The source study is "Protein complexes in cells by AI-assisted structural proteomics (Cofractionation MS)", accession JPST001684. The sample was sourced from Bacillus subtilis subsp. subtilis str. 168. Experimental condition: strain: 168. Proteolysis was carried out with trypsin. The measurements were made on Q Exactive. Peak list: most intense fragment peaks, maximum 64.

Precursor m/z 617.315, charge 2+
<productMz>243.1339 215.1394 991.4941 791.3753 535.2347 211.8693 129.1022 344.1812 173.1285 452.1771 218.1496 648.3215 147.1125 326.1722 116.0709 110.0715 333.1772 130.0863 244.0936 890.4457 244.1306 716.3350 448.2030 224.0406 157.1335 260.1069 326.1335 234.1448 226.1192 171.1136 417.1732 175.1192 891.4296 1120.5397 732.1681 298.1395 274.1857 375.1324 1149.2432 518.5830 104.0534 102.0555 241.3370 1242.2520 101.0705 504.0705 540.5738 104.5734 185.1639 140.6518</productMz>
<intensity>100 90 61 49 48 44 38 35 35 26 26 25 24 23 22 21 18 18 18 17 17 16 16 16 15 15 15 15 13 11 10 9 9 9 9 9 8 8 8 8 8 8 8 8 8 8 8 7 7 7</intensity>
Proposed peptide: IETVE(+14.02)ISDDAK
Certainty: 90%
Close rivals: none
Modifications: methylation on E5
Molecular formula: C52H88N12O22
Theoretical neutral mass: 1232.6136 Da
Cleavages seen: 10 of 10
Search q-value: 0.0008
Precursor neutral mass: 1232.615 Da
Assignments: 147.1125: y1; 218.1496: y2; 333.1772: y3; 448.2030: y4; 535.2347: y5; 648.3215: y6; 791.3753: y7; 890.4457: y8; 991.4941: y9; 1120.5397: y10; 243.1339: b2; 344.1812: b3; 129.1022: y1-H2O; 130.0863: y1-NH3; 326.1722: b3-H2O; 215.1394: a2; 102.0555: Imm-E